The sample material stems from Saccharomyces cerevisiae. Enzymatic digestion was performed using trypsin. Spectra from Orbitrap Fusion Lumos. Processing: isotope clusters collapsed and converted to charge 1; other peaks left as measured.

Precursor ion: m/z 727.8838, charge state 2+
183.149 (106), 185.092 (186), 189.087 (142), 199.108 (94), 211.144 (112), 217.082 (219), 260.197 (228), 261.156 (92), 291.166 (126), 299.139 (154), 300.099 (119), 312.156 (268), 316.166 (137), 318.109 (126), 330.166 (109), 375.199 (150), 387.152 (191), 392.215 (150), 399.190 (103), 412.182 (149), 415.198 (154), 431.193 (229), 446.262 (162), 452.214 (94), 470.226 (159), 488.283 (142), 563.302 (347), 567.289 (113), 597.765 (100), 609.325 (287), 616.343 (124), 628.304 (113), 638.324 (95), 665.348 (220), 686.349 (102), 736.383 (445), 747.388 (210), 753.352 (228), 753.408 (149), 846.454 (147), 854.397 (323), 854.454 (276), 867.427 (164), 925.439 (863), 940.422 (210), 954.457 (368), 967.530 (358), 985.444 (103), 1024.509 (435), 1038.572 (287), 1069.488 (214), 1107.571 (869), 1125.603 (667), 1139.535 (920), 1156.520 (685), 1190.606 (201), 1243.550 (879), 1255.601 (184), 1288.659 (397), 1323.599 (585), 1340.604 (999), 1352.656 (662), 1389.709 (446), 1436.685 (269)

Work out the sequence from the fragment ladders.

The precursor at m/z 727.8838 with charge 2+ has a neutral mass of 1453.753 Da.

The y ions, taken from the C-terminus, build up from water plus a proton (19.018):
y2 261.156: +242.138 = a gap consistent with E + L/I, or K + N
y3 375.199: +114.043 = N
y4 488.283: +113.084 = L/I
y5 616.343: +128.060 = Q
y6 753.408: +137.065 = H
y7 854.454: +101.046 = T
y8 967.530: +113.076 = L/I
y9 1038.572: +71.042 = A
y10 1125.603: +87.031 = S
From the last y ion to the whole peptide (MH+): 329.16 = an unresolved gap

b-ion ladder, read starting at the N-terminus, from a single proton (1.007):
b2 217.082: +216.075 = a gap consistent with C + L/I, or D + T, or E + S
b3 330.166: +113.084 = L/I

From these steps alone: [216.075 Da]LSALTHQLN[242.138 Da]. I and L are not distinguished.

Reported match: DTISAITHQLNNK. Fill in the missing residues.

DT accounts for the 216.075 gap (calc. 216.075).
NK accounts for the 242.138 gap (calc. 242.138).
Whole peptide: calculated 1453.753 Da, measured 1453.753.

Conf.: 99%
Peak assignments: [(1125.603, "y10"), (967.530, "y8"), (563.302, "y10^2"), (1038.572, "y9"), (854.454, "y7"), (312.156, "b3-18"), (217.082, "b2"), (470.226, "b5-18"), (375.199, "y3"), (753.408, "y6"), (189.087, "a2"), (488.283, "y4"), (616.343, "y5"), (330.166, "b3"), (399.190, "b4-18"), (261.156, "y2")]